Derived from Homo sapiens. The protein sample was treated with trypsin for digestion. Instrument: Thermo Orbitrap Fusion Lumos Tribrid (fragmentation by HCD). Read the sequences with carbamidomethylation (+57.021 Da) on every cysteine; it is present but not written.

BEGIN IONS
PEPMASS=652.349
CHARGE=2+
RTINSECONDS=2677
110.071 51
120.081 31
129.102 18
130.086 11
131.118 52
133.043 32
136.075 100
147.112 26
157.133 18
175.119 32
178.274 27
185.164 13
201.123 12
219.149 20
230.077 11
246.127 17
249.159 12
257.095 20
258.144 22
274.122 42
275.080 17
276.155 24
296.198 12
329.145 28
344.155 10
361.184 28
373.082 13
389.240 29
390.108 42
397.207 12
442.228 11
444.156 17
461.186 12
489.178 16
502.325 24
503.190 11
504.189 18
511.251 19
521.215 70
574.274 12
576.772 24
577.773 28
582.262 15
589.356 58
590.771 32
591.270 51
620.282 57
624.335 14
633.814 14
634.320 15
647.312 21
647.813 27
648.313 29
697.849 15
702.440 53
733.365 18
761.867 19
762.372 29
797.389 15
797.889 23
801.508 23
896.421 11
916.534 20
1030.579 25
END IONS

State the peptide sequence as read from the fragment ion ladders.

With a charge of 2+, the precursor at m/z 652.349 amounts to 1302.683 Da as a neutral molecule.

y ladder from the C-terminus, baseline water + proton = 19.018:
y1 147.112: +128.094 = K
y2 276.155: +129.043 = E
y3 389.240: +113.085 = L/I
y4 502.325: +113.085 = L/I
y5 589.356: +87.031 = S
y6 702.440: +113.084 = L/I
y7 801.508: +99.068 = V
y8 916.534: +115.026 = D
y9 1030.579: +114.045 = N
From the final y ion to the full peptide (MH+): 273.11 = a gap, perhaps C(+57.02) + L/I, or S + W

The b ions, taken from the N-terminus, build up from a proton (1.007):
b2 274.122: +273.115 = a gap, perhaps C(+57.02) + L/I, or S + W
b4 503.190: +229.068 = a gap, perhaps D + N

What the steps support is <gap 273.115>NDVLSLLEK; they leave the rest open. Any L could be I.

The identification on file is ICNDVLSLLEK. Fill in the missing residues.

273.115 = IC(+57.02) (calculated 273.115)
The whole peptide comes to 1302.685 Da, against 1302.683 measured.

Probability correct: 99%
What each peak is: y1-H2O+ at 129.10; y1-NH3+ at 130.09; immonium C(cam) at 133.04; y1+ at 147.11; a2+ at 246.13; y2-H2O+ at 258.14; b2+ at 274.12; y2+ at 276.16; internal NDV at 329.15; y3+ at 389.24; internal CND at 390.11; internal NDVL at 442.23; internal CNDV at 489.18; y4+ at 502.33; b4+ at 503.19; y5+ at 589.36; y6+ at 702.44; y7+ at 801.51; y8+ at 916.53; y9+ at 1030.58